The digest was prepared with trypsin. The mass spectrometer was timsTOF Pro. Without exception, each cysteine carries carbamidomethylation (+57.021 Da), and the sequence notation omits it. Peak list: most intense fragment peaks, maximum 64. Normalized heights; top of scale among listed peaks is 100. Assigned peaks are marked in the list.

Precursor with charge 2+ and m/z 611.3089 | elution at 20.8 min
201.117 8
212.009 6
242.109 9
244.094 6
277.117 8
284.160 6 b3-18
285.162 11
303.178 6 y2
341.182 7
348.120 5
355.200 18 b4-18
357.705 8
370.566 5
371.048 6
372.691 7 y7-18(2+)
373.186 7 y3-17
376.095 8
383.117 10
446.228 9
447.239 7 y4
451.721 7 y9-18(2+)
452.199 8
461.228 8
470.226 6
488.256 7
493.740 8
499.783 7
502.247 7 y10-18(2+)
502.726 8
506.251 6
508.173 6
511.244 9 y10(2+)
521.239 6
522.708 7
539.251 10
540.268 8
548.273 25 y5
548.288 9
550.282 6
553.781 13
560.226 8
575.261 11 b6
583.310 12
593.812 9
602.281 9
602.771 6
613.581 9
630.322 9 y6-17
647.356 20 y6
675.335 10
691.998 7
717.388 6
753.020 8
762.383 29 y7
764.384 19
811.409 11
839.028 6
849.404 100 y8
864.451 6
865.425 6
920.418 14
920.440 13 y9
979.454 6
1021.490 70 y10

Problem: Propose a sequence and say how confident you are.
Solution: SITASDVTGSQR [0.99]

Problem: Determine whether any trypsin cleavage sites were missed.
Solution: It has none.

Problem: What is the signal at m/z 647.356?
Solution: The peak at m/z 647.356 is the ion y6, which here means the last 6 residues (VTGSQR), charge 1+.

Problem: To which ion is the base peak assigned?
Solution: What appears at m/z 849.404 is y8, namely the last 8 residues (SDVTGSQR), charge 1+.

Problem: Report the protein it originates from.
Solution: 3-hydroxy-3-methylglutaryl CoA synthase (CCNA_01498, A0A0H3C882), residues 100 to 111.